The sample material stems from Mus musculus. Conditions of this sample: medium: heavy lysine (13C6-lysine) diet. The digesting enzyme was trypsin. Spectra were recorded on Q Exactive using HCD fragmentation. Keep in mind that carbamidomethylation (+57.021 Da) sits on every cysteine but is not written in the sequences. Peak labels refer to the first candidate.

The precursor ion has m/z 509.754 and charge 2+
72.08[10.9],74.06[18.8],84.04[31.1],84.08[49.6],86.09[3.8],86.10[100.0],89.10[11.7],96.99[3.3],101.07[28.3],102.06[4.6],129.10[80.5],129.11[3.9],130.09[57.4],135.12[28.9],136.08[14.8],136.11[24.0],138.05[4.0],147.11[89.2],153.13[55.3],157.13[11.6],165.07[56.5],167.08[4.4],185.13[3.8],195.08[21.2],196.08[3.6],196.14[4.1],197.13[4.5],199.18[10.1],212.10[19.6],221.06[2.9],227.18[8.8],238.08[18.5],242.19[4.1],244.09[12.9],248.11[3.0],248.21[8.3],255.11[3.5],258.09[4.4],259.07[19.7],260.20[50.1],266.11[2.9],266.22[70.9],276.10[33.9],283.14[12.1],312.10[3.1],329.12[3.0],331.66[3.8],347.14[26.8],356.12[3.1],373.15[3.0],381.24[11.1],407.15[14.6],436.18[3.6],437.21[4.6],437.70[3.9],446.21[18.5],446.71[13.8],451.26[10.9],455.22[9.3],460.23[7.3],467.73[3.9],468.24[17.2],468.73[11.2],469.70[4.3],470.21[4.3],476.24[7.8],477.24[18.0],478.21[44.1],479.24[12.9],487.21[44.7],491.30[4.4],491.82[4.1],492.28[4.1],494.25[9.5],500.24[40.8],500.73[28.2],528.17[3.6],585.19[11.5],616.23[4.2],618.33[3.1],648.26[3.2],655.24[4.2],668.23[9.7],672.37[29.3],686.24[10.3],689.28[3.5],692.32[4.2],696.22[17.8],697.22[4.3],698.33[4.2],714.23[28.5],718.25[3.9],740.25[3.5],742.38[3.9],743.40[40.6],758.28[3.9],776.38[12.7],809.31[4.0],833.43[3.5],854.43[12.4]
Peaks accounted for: 86.10 (immonium L/I), 266.22 (y2), 153.13 (y1), 743.40 (y6), 276.10 (b2), 84.04 (immonium Q-NH3), 672.37 (y5), 135.12 (y1-H2O), 101.07 (immonium Q), 347.14 (b3), 136.11 (y1-NH3), 259.07 (b2-NH3), 212.10 (b2-CH4SO), 136.08 (immonium Y), 407.15 (internal YQD), 854.43 (y7-NH3), 283.14 (b3-CH4SO), 381.24 (y3), 248.21 (y2-H2O), 258.09 (b2-H2O), 689.28 (b6-CH4SO), 248.11 (a2), 329.12 (b3-H2O)
Top candidate: M(ox)QAYQDIK(+6), probability 99%
Mods: oxidation on M1 and a heavy SILAC label on K8
Formula: C37[13C]6H69N11O15S
Monoisotopic mass: 1017.4897 Da
Backbone bonds with an ion: 5 of 7
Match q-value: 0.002
Source protein: Neuronal membrane glycoprotein M6-b (Gpm6b, P35803)
Position in protein: 299-306
Precursor neutral mass: 1017.493 Da